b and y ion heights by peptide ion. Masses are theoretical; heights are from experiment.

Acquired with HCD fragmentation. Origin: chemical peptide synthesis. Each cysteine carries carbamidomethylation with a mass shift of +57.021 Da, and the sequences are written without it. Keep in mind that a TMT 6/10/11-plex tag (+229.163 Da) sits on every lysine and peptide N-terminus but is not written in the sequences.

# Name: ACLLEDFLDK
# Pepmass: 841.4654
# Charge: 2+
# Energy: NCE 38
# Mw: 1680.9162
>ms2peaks
> 301.207 / 29 (b1)
> 376.276 / 100 (y1)
> 461.238 / 36 (b2)
> 491.303 / 20 (y2)
> 574.322 / 33 (b3)
> 604.387 / 10 (y3)
> 687.406 / 22 (b4)
> 751.455 / 36 (y4)
> 816.449 / 17 (b5)
> 866.482 / 16 (y5)
> 931.476 / 50 (b6)
> 995.525 / 17 (y6)
> 1078.544 / 13 (b7)
> 1108.609 / 16 (y7)
> 1191.628 / 8 (b8)
> 1221.693 / 5 (y8)
> 1306.655 / 23 (b9)
> 1381.724 / 7 (y9)
$$$$

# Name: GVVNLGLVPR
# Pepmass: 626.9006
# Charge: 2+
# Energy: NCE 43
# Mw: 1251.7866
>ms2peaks
> 175.119 / 28 (y1)
> 272.172 / 41 (y2)
> 287.192 / 28 (b1)
> 371.240 / 8 (y3)
> 386.260 / 35 (b2)
> 484.324 / 3 (y4)
> 485.328 / 28 (b3)
> 541.346 / 9 (y5)
> 599.371 / 71 (b4)
> 654.430 / 5 (y6)
> 712.456 / 18 (b5)
> 768.473 / 15 (y7)
> 769.477 / 100 (b6)
> 867.541 / 13 (y8)
> 882.561 / 37 (b7)
> 966.609 / 4 (y9)
> 981.629 / 8 (b8)
$$$$

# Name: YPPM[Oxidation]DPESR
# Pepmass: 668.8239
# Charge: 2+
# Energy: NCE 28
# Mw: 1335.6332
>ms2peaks
> 175.119 / 3 (y1)
> 262.151 / 17 (y2)
> 393.234 / 41 (b1)
> 472.711 / 10 (y8^2)
> 488.246 / 100 (y4)
> 490.286 / 1 (b2)
> 734.374 / 1 (b4)
> 847.361 / 1 (y7)
> 849.401 / 45 (b5)
> 944.414 / 17 (y8)
> 1075.497 / 4 (b7)
$$$$

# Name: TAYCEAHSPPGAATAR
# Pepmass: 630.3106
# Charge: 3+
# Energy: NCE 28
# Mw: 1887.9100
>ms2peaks
> 175.119 / 1 (y1)
> 322.180 / 5 (y7^2)
> 370.706 / 47 (y8^2)
> 414.222 / 3 (y9^2)
> 482.752 / 11 (y10^2)
> 531.747 / 58 (b7^2)
> 546.299 / 3 (y6)
> 565.318 / 4 (b3)
> 575.263 / 90 (b8^2)
> 623.790 / 6 (b9^2)
> 643.352 / 17 (y7)
> 725.349 / 5 (b4)
> 736.346 / 2 (b12^2)
> 740.405 / 100 (y8)
> 822.388 / 3 (b14^2)
> 827.437 / 39 (y9)
> 854.392 / 13 (b5)
> 857.906 / 2 (b15^2)
> 925.429 / 36 (b6)
> 964.496 / 5 (y10)
> 1035.533 / 2 (y11)
> 1062.488 / 4 (b7)
> 1149.520 / 11 (b8)
$$$$

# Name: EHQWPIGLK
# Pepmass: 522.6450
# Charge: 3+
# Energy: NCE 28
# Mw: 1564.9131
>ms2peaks
> 312.669 / 47 (b3^2)
> 330.236 / 1 (y4^2)
> 359.213 / 3 (b1)
> 376.276 / 20 (y1)
> 378.763 / 88 (y5^2)
> 405.708 / 72 (b4^2)
> 454.235 / 54 (b5^2)
> 471.802 / 16 (y6^2)
> 489.360 / 13 (y2)
> 496.272 / 23 (b2)
> 510.777 / 16 (b6^2)
> 539.288 / 7 (b7^2)
> 546.381 / 100 (y3)
> 595.830 / 2 (b8^2)
> 624.330 / 61 (b3)
> 659.465 / 26 (y4)
> 756.518 / 82 (y5)
> 810.410 / 45 (b4)
> 942.597 / 2 (y6)
$$$$

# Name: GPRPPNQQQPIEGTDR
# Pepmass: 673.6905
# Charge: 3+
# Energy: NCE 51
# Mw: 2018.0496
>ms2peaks
> 175.119 / 100 (y1)
> 270.676 / 6 (b3^2)
> 287.192 / 41 (b1)
> 290.146 / 5 (y2)
> 319.203 / 4 (b4^2)
> 391.194 / 3 (y3)
> 424.751 / 13 (b6^2)
> 448.215 / 35 (y4)
> 488.780 / 18 (b7^2)
> 540.346 / 7 (b3)
> 552.809 / 23 (b8^2)
> 577.258 / 13 (y5)
> 616.839 / 10 (b9^2)
> 690.342 / 9 (y6)
> 734.451 / 1 (b5)
> 786.428 / 2 (b12^2)
> 787.394 / 24 (y7)
> 818.414 / 3 (y14^2)
> 848.494 / 8 (b6)
> 915.453 / 2 (y8)
> 976.553 / 6 (b7)
> 1104.611 / 5 (b8)
> 1285.613 / 2 (y11)
> 1382.666 / 2 (y12)
> 1479.719 / 2 (y13)
$$$$

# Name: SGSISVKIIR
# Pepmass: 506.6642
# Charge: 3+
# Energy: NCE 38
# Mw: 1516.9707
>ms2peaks
> 175.119 / 88 (y1)
> 288.203 / 7 (y2)
> 317.202 / 7 (b1)
> 374.224 / 4 (b2)
> 401.287 / 5 (y3)
> 429.310 / 3 (y5^2)
> 461.256 / 24 (b3)
> 472.826 / 5 (y6^2)
> 529.368 / 3 (y7^2)
> 559.353 / 100 (b7^2)
> 572.884 / 3 (y8^2)
> 574.340 / 18 (b4)
> 601.395 / 17 (y9^2)
> 615.895 / 55 (b8^2)
> 661.372 / 14 (b5)
> 672.437 / 42 (b9^2)
> 760.440 / 4 (b6)
> 944.645 / 4 (y6)
$$$$

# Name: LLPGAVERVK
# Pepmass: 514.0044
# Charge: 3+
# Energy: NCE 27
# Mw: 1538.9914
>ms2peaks
> 316.226 / 75 (y3^2)
> 343.254 / 29 (b1)
> 376.276 / 50 (y1)
> 456.338 / 45 (b2)
> 475.344 / 34 (y2)
> 533.335 / 49 (b8^2)
> 542.837 / 100 (y8^2)
> 582.869 / 18 (b9^2)
> 599.379 / 58 (y9^2)
> 610.413 / 10 (b4)
> 681.450 / 32 (b5)
> 780.518 / 14 (b6)
> 909.561 / 14 (b7)
$$$$

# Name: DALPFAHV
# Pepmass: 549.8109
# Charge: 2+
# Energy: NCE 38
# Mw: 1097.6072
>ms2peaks
> 118.086 / 1 (y1)
> 255.145 / 51 (y2)
> 326.182 / 8 (y3)
> 345.197 / 8 (b1)
> 416.234 / 27 (b2)
> 491.271 / 3 (b7^2)
> 529.318 / 100 (b3)
> 570.303 / 4 (y5)
> 626.371 / 10 (b4)
> 773.440 / 47 (b5)
> 844.477 / 43 (b6)
$$$$

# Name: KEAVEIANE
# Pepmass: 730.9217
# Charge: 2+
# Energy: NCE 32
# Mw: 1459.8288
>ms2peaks
> 148.060 / 2 (y1)
> 262.103 / 10 (y2)
> 333.140 / 3 (y3)
> 443.792 / 16 (b4^2)
> 508.313 / 100 (b5^2)
> 564.855 / 41 (b6^2)
> 587.428 / 2 (b1)
> 600.374 / 29 (b7^2)
> 657.395 / 11 (b8^2)
> 716.471 / 2 (b2)
> 787.508 / 3 (b3)
> 886.576 / 3 (b4)
> 1015.619 / 8 (b5)
> 1128.703 / 3 (b6)
> 1199.740 / 2 (b7)
$$$$